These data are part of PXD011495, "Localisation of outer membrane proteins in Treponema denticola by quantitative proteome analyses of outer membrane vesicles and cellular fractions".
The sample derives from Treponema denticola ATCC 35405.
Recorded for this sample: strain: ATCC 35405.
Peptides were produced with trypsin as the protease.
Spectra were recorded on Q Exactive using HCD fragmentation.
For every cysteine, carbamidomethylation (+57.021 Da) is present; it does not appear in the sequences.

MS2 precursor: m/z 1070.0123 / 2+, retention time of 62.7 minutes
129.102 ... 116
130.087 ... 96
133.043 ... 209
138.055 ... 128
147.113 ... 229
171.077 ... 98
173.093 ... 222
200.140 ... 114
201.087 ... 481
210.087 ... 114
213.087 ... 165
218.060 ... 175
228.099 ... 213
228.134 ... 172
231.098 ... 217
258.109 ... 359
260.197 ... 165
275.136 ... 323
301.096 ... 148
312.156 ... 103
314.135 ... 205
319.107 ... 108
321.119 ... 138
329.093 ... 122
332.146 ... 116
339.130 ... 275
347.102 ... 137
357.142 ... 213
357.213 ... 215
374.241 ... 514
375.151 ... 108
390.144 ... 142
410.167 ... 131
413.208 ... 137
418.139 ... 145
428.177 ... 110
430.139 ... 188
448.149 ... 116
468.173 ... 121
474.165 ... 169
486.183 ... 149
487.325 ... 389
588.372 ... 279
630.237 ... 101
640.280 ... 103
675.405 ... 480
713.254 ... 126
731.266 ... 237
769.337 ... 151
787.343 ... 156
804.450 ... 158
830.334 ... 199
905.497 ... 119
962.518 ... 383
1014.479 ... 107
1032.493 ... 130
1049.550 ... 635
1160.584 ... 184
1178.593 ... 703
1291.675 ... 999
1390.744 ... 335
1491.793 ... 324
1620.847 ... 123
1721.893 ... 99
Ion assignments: 147.11 y1 +K; 260.20 y2 +I; 374.24 y3 +N; 487.33 y4 +L; 588.37 y5 +T; 675.41 y6 +S; 804.45 y7 +E; 905.50 y8 +T; 962.52 y9 +G; 1049.55 y10 +S; 1178.59 y11 +E; 1291.68 y12 +I; 1390.74 y13 +V; 1491.79 y14 +T; 1620.85 y15 +E; 1721.89 y16 +T; 201.09 b2 +AE; 258.11 b3 +G; 418.14 b4 +C; 129.10 y1-H2O; 130.09 y1-NH3; 357.21 y3-NH3; 1160.58 y11-H2O; 731.27 b7-H2O; 830.33 b8-H2O; 173.09 a2; 390.14 a4; 200.14 LN-CO internal; 213.09 TE-H2O internal; 218.06 GC internal; 228.13 LN internal; 231.10 TE internal; 301.10 GCT-H2O internal; 314.14 TET-H2O internal; 319.11 GCT internal; 329.09 EGC-H2O internal; 332.15 TET internal; 347.10 EGC internal; 375.15 ESGT internal; 448.15 EGCT internal; 133.04 Imm-C(cam)
Suggested sequence: AEGCTETVIESGTESTLNIK
Assignment confidence: confident, 99%
Mods: only the fixed ones; Chemical formula: C87H147N23O37S; Monoisotopic mass: 2138.0049 Da; Precursor mass error: +2.4 ppm; Intensity explained: 75%; Backbone bonds with an ion: 18 of 19; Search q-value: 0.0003